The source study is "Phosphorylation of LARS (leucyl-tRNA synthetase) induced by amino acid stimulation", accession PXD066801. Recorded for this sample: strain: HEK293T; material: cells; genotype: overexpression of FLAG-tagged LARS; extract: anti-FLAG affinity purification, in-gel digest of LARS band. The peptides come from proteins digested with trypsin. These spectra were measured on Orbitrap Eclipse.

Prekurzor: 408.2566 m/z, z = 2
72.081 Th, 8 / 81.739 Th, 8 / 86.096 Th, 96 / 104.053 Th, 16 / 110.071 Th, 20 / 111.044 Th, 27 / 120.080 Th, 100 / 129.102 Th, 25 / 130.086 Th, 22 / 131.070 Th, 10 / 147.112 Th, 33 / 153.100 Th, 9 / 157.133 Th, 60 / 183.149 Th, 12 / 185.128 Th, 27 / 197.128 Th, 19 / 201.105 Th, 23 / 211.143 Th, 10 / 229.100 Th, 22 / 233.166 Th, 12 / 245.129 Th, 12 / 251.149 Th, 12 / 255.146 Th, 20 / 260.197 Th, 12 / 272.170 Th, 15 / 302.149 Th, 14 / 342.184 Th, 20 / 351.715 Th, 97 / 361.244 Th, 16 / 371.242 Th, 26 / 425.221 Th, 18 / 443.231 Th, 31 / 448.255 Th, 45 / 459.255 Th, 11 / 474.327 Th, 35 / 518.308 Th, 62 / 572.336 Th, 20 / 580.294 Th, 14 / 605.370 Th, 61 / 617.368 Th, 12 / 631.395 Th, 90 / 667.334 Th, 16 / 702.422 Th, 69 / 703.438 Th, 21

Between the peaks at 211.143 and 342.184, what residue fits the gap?
Delta = 131.041; match: methionine (M) (residue mass 131.040).

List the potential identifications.
LPMLTIK
Match probability: 99%

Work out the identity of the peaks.
86.096 immonium L/I
104.053 immonium M
129.102 y1-H2O
130.086 y1-NH3
147.112 y1
183.149 a2
211.143 b2
260.197 y2
342.184 b3
351.715 y6++
361.244 y3
443.231 int. PMLT
474.327 y4
605.370 y5
702.422 y6

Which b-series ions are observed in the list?
b2 and b3.

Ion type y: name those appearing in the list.
y1, y2, y3, y4, y5 and y6.

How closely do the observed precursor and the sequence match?
Using the theoretical m/z of 408.2566, one obtains an error of 0.0 ppm.